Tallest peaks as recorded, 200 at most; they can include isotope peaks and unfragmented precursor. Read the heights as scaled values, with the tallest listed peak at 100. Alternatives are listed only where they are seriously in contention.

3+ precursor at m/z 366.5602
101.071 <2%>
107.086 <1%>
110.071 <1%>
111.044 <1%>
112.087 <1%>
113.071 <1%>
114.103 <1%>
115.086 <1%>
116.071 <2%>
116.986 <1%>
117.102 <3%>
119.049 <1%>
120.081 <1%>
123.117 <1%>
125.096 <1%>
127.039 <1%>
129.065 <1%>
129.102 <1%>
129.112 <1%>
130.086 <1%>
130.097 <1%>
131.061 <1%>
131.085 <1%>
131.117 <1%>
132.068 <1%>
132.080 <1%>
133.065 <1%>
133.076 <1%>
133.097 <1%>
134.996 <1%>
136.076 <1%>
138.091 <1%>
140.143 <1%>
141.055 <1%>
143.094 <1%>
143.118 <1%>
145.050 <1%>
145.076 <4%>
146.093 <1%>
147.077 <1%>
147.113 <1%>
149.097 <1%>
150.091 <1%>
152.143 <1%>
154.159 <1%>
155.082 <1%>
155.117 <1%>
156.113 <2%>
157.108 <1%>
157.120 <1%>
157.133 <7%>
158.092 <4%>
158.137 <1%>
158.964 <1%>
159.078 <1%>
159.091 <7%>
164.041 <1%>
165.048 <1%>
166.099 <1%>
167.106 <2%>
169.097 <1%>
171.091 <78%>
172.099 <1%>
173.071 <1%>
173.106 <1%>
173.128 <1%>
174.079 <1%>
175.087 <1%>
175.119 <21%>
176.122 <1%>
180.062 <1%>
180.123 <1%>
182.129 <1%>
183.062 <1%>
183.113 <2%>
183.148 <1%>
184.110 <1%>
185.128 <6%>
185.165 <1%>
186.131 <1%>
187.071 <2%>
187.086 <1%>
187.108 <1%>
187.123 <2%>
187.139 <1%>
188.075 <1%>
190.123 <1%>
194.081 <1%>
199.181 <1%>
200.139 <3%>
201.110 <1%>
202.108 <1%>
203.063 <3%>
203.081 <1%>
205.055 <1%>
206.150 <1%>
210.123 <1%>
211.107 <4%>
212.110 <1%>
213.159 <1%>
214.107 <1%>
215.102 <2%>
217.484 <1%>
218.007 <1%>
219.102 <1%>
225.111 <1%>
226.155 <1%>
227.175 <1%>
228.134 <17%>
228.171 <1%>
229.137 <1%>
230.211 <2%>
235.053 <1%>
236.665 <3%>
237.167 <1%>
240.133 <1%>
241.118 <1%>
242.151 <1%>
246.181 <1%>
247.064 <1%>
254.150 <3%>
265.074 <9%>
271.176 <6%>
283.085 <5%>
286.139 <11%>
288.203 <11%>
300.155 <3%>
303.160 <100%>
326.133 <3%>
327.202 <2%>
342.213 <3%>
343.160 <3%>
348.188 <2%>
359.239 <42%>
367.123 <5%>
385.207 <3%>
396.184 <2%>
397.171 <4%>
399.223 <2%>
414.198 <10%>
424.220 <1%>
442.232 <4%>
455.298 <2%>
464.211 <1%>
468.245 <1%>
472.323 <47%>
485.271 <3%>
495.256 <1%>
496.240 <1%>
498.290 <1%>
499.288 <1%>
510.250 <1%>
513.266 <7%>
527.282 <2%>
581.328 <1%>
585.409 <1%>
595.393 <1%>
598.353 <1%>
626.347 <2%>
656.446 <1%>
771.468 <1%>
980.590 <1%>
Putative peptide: VQVDAILALR
Chance of being right: 0.99
PTMs: none | Elemental formula: C49H88N14O14 | Calculated monoisotopic mass: 1096.6604 Da | Mass error: -1.5 ppm | Bond coverage: 8 of 9
What each peak is:
mz,ion
175.119,y1+ +R
288.203,y2+ +L
359.239,y3+ +A
180.123,y3++
472.323,y4+ +L
236.665,y4++
585.409,y5+ +I
656.446,y6+ +A
771.468,y7+ +D
228.134,b2+ +VQ
327.202,b3+ +V
442.232,b4+ +D
513.266,b5+ +A
626.347,b6+ +I
157.108,y1-H2O+
158.092,y1-NH3+
271.176,y2-NH3+
342.213,y3-NH3+
455.298,y4-NH3+
980.590,y9-H2O+
210.123,b2-H2O+
211.107,b2-NH3+
424.220,b4-H2O+
495.256,b5-H2O+
496.240,b5-NH3+
200.139,a2+
485.271,a5+
598.353,a6+
286.139,internal VDA
300.155,internal DAI
343.160,internal QVD
399.223,internal VDAI
414.198,internal QVDA
101.071,imm. Q
112.087,imm. R-NH3
129.112,imm. R
176.122,y1+ 13C
212.110,b2-NH3+ 13C
229.137,b2+ 13C
237.167,y4++ 13C

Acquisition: The sample material stems from Danio rerio. Sample conditions: material: larval heads. The protease here was trypsin. Run on Q Exactive. The peak lists were processed by MaxQuant, which moves fragments of known charge to their 1+ m/z.